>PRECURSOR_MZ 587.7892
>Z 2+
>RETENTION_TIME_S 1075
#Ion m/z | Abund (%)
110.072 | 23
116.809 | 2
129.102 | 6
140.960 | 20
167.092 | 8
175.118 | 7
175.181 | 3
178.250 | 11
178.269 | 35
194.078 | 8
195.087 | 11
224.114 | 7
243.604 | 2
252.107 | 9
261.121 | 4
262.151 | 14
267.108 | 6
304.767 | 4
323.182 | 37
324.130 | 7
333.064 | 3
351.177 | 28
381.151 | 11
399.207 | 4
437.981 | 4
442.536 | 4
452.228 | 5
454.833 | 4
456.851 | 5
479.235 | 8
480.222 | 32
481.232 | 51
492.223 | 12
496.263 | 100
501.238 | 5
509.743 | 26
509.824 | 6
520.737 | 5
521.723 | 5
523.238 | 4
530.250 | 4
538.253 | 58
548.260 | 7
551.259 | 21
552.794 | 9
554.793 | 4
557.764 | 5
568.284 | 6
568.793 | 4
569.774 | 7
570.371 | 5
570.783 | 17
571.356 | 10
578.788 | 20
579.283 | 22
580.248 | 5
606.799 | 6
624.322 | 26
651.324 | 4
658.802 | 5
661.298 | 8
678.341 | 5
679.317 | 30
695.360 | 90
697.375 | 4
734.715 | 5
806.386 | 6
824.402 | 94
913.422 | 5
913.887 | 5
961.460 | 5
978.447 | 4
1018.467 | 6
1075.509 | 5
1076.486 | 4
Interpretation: VGGHEAQPHSR (confidence 99%)
Theoretical neutral mass: 1173.5639 Da; Precursor mass error: -0.1 ppm; Explained intensity: 76%; Backbone bonds with an ion: 10 of 10; Precursor neutral mass: 1173.564 Da; Order taken from the database: none
Fragment ions: 496.26 = y4, 824.40 = y7, 695.36 = y6, 538.25 = y10^2+, 481.23 = y8^2+, 323.18 = a4, 480.22 = b5, 679.32 = b7, 351.18 = b4, 624.32 = y5, 509.74 = y9^2+, 110.07 = immonium H, 579.28 = parent-NH3^2+, 551.26 = b6, 578.79 = parent-H2O^2+, 262.15 = y2, 492.22 = b10-NH3^2+, 195.09 = internal-GH, 381.15 = internal-GGHE, 252.11 = internal-GGH, 479.24 = y4-NH3, 661.30 = b7-H2O, 167.09 = internal-GH-CO, 175.12 = y1, 324.13 = internal-GHE, 806.39 = y7-H2O, 267.11 = internal-HE, 1018.47 = y9, 129.10 = a2, 501.24 = y9-NH3^2+, 913.42 = b9, 1075.51 = y10, 678.34 = y6-NH3, 452.23 = a5, 961.46 = y8, 399.21 = y3, 651.32 = a7

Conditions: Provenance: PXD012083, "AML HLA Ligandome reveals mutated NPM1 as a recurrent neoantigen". Species sampled: Homo sapiens. Sample conditions: clinical group: acute myeloid leukemia; extract: HLA-bound peptides (immunoprecipitation). The peptides went into the measurement without being digested by a protease. Fragmentation technique: HCD.